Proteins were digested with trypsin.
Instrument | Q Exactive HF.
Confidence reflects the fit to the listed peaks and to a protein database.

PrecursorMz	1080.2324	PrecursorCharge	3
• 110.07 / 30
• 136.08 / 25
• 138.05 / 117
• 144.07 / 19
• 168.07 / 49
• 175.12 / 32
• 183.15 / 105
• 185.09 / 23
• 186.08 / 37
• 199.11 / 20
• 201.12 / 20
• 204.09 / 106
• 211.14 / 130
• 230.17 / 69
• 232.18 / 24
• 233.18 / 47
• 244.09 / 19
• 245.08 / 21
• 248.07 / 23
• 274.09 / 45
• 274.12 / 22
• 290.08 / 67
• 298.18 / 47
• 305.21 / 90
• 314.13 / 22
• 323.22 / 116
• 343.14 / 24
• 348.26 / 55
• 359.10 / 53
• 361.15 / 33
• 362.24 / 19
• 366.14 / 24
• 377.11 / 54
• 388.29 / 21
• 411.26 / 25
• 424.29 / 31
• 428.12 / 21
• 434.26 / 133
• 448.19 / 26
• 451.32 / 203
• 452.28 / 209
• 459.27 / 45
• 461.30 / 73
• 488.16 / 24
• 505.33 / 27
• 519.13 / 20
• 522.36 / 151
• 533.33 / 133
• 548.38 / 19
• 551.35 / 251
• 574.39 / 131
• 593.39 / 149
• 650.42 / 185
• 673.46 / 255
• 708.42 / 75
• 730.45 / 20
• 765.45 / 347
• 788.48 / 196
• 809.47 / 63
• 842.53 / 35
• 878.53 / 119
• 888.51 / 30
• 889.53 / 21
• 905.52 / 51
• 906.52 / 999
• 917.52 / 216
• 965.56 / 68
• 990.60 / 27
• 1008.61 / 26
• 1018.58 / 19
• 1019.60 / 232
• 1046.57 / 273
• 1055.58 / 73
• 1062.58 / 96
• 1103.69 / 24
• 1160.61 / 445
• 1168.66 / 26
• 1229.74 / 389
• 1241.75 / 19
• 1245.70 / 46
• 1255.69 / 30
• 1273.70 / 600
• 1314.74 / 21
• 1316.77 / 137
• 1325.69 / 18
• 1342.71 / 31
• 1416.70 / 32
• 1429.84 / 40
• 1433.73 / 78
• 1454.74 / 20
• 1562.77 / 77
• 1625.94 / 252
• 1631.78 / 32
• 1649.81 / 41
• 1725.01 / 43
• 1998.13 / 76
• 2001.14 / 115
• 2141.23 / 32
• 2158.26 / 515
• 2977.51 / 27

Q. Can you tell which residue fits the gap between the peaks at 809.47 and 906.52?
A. They sit 97.05 apart, and that matches proline (P) (residue mass 97.05).

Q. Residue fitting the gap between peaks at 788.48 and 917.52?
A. Gap 129.04: glutamate (E), residue mass 129.04.

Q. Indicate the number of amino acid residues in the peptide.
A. Length: 24 residues.

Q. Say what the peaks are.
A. 451.32 = y1 | 522.36 = y2 | 593.39 = y3 | 708.42 = y4 | 809.47 = y5 | 906.52 = y6 | 1019.60 = y7 | 1229.74 = y9 | 1316.77 = y10 | 362.24 = b1 | 461.30 = b2 | 574.39 = b3 | 673.46 = b4 | 788.48 = b5 | 917.52 = b6 | 1046.57 = b7 | 1160.61 = b8 | 1273.70 = b9 | 1433.73 = b10 | 1562.77 = b11 | 1649.81 = b12 | 505.33 = y2-NH3 | 888.51 = y6-H2O | 1255.69 = b9-H2O | 1416.70 = b10-NH3 | 1631.78 = b12-H2O | 889.53 = a6 | 1245.70 = a9 | 183.15 = int(PI-CO) | 185.09 = int(SP) | 199.11 = int(PT) | 201.12 = int(LS) | 211.14 = int(PI) | 244.09 = int(EN) | 245.08 = int(DE) | 248.07 = int(SC[Carbamidomethyl]) | 274.12 = int(IC[Carbamidomethyl]) | 290.08 = int(C[Carbamidomethyl]E) | 298.18 = int(LSP) | 314.13 = int(PTD) | 343.14 = int(SC[Carbamidomethyl]L-H2O) | 359.10 = int(C[Carbamidomethyl]ES-H2O) | 361.15 = int(SC[Carbamidomethyl]L) | 377.11 = int(C[Carbamidomethyl]ES) | 411.26 = int(LSPI) | 448.19 = int(SC[Carbamidomethyl]LS) | 488.16 = int(DEEN) | 305.21 = cleaved tag

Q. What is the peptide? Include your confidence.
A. [TMTpro]-GVLVDEENIC[Carbamidomethyl]ESC[Carbamidomethyl]LSPILPTDAAK[TMTpro], very high, 99%

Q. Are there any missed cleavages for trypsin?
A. There are none.

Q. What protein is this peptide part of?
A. Vacuolar protein sorting-associated protein 41 homolog (Vps41, A0A8I5ZWM9), residues 798 to 821.

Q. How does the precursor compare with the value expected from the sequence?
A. The expected m/z is 1080.2325, making the error -0.1 ppm.

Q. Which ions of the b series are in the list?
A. b1, b2, b3, b4, b5, b6, b7, b8, b9, b10, b11 and b12.